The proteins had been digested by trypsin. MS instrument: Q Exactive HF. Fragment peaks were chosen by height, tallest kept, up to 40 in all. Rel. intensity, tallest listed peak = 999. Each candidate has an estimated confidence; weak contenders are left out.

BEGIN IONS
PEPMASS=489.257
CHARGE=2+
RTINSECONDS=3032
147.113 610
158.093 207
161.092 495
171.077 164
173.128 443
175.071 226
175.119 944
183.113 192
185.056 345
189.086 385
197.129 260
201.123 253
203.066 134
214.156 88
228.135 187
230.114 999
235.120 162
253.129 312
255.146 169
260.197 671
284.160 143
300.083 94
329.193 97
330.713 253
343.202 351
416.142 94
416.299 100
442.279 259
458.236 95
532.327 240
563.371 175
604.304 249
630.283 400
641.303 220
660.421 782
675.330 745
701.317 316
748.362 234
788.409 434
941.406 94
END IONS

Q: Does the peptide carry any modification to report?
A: No, there is none to report.

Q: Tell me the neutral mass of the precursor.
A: 976.499 Da, found by subtracting 1.00728 from the m/z and multiplying the difference by 2.

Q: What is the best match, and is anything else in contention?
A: DSDPFIRK
Confidence: 0.99

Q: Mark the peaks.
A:
m/z 147.113: y1
m/z 416.299: y3
m/z 563.371: y4
m/z 660.421: y5
m/z 330.713: y5++
m/z 203.066: b2
m/z 185.056: b2-H2O
m/z 300.083: b3-H2O
m/z 175.071: a2

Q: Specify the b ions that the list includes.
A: b2.

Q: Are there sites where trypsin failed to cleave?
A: n = 1; after R7.

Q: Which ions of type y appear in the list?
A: y1, y3, y4 and y5.

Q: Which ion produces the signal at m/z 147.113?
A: The ion y1 accounts for m/z 147.113: the last residue (K), charge 1+.